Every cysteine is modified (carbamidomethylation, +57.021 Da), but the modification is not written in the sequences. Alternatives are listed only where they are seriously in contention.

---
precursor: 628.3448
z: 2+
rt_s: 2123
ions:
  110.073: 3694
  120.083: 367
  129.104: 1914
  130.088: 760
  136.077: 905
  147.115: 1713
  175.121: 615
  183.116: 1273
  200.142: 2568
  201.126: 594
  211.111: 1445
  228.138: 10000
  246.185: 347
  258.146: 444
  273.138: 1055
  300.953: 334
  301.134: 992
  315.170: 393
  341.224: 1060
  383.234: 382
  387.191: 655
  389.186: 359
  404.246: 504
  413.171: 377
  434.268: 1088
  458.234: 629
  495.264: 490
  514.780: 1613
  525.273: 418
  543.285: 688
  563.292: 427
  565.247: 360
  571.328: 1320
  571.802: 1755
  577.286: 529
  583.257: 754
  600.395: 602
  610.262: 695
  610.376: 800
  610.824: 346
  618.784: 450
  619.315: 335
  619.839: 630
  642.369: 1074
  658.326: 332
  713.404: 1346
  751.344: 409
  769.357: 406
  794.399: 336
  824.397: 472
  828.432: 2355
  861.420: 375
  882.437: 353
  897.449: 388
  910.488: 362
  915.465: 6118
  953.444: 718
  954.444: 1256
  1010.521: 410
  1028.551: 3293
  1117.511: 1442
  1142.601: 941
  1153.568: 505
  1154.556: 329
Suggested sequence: INLSDAAHSTVK (confident)
PTMs: none; Explained intensity: 71%; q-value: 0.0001; Protein's organism: Brochothrix thermosphacta; Precursor neutral mass: 1254.675 Da
Labelled peaks:
228.138: b2+
915.465: y9+
110.073: imm H
1028.551: y10+
200.142: a2+
828.432: y8+
129.104: y1-H2O+
571.802: y11++
147.115: y1+
514.780: y10++
211.111: b2-NH3+
713.404: y7+
571.328: y5+
183.116: int(LS-H2O)
434.268: y4+
642.369: y6+
341.224: b3+
1142.601: y11+
130.088: y1-NH3+
543.285: b5+
387.191: int(LSDA)
458.234: y9++
201.126: int(LS)
563.292: y11-NH3++
525.273: b5-H2O+
315.170: int(NLS)
897.449: y9-H2O+
246.185: y2+

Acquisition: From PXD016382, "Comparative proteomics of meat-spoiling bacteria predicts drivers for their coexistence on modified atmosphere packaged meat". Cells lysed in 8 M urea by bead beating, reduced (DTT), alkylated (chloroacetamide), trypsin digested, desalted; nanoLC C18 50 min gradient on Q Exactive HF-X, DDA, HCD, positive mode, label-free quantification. The sample: material: bacterial cells; medium: meat simulation medium; time: exponential growth phase. The proteins were cleaved with trypsin. Acquired on Q Exactive HF-X with HCD.